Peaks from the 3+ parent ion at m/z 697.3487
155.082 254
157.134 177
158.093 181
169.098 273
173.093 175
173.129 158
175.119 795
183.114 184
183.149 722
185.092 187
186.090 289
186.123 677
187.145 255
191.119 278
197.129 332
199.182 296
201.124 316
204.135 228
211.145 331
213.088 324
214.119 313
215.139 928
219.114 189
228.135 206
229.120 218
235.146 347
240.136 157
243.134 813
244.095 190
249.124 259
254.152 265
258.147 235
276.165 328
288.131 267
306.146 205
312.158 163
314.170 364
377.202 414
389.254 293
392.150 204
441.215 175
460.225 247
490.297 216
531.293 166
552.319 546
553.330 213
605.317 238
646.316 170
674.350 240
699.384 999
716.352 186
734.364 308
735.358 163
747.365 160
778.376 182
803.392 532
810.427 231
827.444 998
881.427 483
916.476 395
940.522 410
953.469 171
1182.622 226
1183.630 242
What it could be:
* YVTADLDEGPIIEQEIER (confidence 0.90)
Modified residues: none; Monoisotopic mass: 2089.0215 Da; Error: +1.3 ppm; Bond coverage: 5 of 17; Source protein: Formyltetrahydrofolate deformylase (purU, Q1LL61); Residues: 226-243; Taxon: Cupriavidus metallidurans; Measured neutral mass: 2089.024 Da; Peptide ends: one end was not made by the enzyme
Marked peaks:
155.082 254 n/a
157.134 177 n/a
158.093 181 y1-NH3
169.098 273 n/a
173.093 175 n/a
173.129 158 n/a
175.119 795 y1
183.114 184 n/a
183.149 722 n/a
185.092 187 n/a
186.090 289 n/a
186.123 677 n/a
187.145 255 n/a
191.119 278 n/a
197.129 332 n/a
199.182 296 n/a
201.124 316 n/a
204.135 228 n/a
211.145 331 n/a
213.088 324 n/a
214.119 313 n/a
215.139 928 n/a
219.114 189 n/a
228.135 206 n/a
229.120 218 n/a
235.146 347 a2
240.136 157 n/a
243.134 813 n/a
244.095 190 n/a
249.124 259 n/a
254.152 265 n/a
258.147 235 n/a
276.165 328 n/a
288.131 267 n/a
306.146 205 n/a
312.158 163 n/a
314.170 364 n/a
377.202 414 n/a
389.254 293 n/a
392.150 204 n/a
441.215 175 n/a
460.225 247 n/a
490.297 216 n/a
531.293 166 n/a
552.319 546 n/a
553.330 213 n/a
605.317 238 n/a
646.316 170 n/a
674.350 240 y5
699.384 999 n/a
716.352 186 n/a
734.364 308 n/a
735.358 163 n/a
747.365 160 n/a
778.376 182 n/a
803.392 532 y6
810.427 231 n/a
827.444 998 n/a
881.427 483 n/a
916.476 395 y7
940.522 410 n/a
953.469 171 n/a
1182.622 226 n/a
1183.630 242 y10
Another precursor seems to contribute: ASFATVQDGSGQIQFYITR/3 at m/z 697.02, with b3 306.146, y3 389.254, y4 552.319, y5 699.384, y6 827.444, y7 940.522

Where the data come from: Sample from Cupriavidus metallidurans CH34. Enzyme used for proteolysis: trypsin. Which instrument and fragmentation? Orbitrap Exploris 480 and HCD.